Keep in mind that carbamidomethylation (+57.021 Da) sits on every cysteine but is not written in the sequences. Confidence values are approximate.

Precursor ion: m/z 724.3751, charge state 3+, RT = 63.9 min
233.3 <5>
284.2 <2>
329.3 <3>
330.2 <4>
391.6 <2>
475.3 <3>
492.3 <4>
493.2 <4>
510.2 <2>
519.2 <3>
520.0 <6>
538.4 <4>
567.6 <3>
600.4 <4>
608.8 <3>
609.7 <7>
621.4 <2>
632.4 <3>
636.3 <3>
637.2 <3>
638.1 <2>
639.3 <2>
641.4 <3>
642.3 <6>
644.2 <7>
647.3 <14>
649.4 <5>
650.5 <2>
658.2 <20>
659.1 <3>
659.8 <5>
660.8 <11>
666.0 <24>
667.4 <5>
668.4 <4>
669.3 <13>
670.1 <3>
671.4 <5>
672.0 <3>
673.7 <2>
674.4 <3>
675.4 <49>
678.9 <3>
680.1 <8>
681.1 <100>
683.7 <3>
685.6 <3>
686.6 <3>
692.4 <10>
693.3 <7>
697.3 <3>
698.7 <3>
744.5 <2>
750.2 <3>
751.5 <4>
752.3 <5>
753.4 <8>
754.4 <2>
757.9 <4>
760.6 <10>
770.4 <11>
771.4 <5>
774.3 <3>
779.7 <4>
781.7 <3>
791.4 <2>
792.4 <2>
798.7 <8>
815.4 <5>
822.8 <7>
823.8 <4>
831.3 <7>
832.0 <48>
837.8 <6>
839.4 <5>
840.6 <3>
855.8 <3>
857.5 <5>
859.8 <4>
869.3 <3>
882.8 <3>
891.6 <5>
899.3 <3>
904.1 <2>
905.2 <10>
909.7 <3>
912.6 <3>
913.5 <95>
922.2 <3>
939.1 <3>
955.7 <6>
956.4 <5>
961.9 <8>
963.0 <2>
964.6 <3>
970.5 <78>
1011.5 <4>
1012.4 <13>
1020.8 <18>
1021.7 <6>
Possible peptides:
  DKKGPAAIQKNYSPYYNTI, probability 99%
PTMs: none
Intensity explained: 42%
Taxon: Homo sapiens
Measured neutral mass: 2170.103 Da
Order taken from the database: D1-Y12, P14-Y16
Identified fragments:
  647.3 b17^3
  658.2 b12^2
  681.1 b18^3
  692.4 b13-18^2
  770.4 y6
  771.4 y6+i
  857.5 y7
  913.5 b16^2
  970.5 b17^2
  1020.8 b18^2

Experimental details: The sample was prepared from Schizosaccharomyces pombe OY26. Sample conditions: strain: oy26; material: whole cell lysate; extract: in-gel digest with AspN. Digestion enzyme: Asp-N. Instrument used: LTQ Orbitrap Elite. Fragmentation used: CID. The fragment scans are low resolution (about ±0.5 m/z).